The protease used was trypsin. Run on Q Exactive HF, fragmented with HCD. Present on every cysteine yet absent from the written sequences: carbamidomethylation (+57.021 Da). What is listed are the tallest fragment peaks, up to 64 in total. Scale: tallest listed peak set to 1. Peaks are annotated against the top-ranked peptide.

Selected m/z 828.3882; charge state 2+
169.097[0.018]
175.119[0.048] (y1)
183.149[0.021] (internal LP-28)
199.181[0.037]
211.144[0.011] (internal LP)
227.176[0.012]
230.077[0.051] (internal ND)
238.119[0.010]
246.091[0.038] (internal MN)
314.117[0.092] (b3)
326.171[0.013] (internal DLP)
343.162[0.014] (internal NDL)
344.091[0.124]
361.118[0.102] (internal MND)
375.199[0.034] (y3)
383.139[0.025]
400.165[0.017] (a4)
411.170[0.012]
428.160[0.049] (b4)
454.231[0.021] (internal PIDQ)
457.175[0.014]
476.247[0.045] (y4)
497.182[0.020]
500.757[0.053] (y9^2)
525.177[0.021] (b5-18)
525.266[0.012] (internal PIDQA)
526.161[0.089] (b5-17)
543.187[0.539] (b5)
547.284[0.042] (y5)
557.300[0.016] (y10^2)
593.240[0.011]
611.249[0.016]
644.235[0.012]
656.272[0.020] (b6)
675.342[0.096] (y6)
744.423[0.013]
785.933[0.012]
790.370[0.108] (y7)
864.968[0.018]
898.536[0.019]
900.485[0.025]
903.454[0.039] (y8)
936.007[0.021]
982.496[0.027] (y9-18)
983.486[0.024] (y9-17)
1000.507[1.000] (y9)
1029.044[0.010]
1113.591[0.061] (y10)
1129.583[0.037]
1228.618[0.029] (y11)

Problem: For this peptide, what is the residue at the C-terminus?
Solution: It is arginine (R).

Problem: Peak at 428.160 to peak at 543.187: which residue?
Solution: Delta = 115.027; match: aspartate (D) (residue mass 115.027).

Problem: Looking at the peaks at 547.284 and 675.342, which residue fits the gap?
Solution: Gap of 128.058 observed, consistent with residue mass 128.059 for glutamine (Q).

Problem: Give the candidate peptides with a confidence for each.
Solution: [-17.0265]-QAMNDLPIDQATAER, very high

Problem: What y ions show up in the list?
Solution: y1, y3, y4, y5, y6, y7, y8, y9, y10 and y11.

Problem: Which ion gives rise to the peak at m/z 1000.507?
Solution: mz=1000.507; ion=y9; description=the last 9 residues (PIDQATAER), charge 1+

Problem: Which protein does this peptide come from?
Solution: Heme oxygenase 1 (pbsA1, P72849), residues 173 to 187.